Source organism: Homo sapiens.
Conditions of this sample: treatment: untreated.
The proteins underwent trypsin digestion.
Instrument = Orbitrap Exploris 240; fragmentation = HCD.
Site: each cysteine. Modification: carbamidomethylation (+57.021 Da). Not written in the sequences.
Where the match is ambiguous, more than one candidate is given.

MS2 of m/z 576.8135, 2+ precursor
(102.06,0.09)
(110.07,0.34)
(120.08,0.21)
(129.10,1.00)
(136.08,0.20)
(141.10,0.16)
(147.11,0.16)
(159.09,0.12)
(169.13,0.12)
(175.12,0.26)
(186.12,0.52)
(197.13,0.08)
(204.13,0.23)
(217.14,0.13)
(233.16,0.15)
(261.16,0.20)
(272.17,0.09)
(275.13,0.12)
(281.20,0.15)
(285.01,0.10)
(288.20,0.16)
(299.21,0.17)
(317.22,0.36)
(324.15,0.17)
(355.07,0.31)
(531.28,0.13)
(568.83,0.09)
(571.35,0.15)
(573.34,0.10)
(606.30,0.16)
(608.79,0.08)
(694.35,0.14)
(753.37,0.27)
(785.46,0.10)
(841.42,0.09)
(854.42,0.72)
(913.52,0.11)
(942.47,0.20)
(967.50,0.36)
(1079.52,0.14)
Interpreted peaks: 120.08 imm. F | 175.12 y1 | 186.12 b2 | 281.20 b3-H2O | 288.20 y2 | 299.21 b3 | 606.30 y5 | 753.37 y6 | 854.42 y7 | 967.50 y8
Putative IDs:
- GKITFCTGIR (very strong, 99%)
Mods: only the fixed ones; Calculated monoisotopic mass: 1151.6121 Da; Error: +0.3 ppm; Matched intensity: 35%; Source protein: 26S proteasome non-ATPase regulatory subunit 4 (PSMD4, P55036); Location: 82-91; Organism: Homo sapiens; Measured neutral mass: 1151.612 Da; Residues whose order the peaks leave open: G1-K2, C6-G8